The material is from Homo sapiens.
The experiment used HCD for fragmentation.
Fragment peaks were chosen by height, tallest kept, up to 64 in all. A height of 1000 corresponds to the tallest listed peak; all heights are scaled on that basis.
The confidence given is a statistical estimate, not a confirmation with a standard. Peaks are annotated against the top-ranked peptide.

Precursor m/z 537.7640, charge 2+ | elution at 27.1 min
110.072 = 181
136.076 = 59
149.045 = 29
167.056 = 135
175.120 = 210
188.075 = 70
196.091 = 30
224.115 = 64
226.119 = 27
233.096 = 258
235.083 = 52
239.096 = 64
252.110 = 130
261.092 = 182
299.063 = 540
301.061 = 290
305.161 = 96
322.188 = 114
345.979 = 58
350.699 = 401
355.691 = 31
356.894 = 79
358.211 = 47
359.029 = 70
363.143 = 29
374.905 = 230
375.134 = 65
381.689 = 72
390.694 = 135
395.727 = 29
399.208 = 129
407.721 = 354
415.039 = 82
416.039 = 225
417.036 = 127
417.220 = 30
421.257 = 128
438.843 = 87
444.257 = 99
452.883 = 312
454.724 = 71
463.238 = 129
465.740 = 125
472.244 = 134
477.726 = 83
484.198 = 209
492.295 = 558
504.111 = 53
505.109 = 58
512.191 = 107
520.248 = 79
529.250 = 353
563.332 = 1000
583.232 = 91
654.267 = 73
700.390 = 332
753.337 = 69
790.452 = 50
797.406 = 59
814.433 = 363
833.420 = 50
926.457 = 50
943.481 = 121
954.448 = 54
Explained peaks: y5 = 563.332, y4 = 492.295, y6^2+ = 350.699, y7 = 814.433, y7^2+ = 407.721, prec-NH3^2+ = 529.250, y6 = 700.390, a2 = 233.096, y1 = 175.120, a4 = 484.198, b2 = 261.092, immonium H = 110.072, y8^2+ = 472.244, internal-NH = 252.110, y7-NH3^2+ = 399.208, y3 = 421.257, y8 = 943.481, y2 = 322.188, b4 = 512.191, y2-NH3 = 305.161, b5 = 583.232, b6 = 654.267, b7 = 753.337, b3 = 375.134, internal-NH-CO = 224.115, y7-NH3 = 797.406, y8-NH3 = 926.457
Ranked matches:
1. MQ[Deamidated]NHAAVFR - high
Molecular formula: C46H71N15O13S
Share of listed intensity explained: 61%
Cleavages seen: 8 of 8
Source protein: Succinate dehydrogenase [ubiquinone] flavoprotein subunit, mitochondrial (SDHA, P31040)
Location: 519-527
Protein's organism: Homo sapiens
Measured neutral mass: 1073.513 Da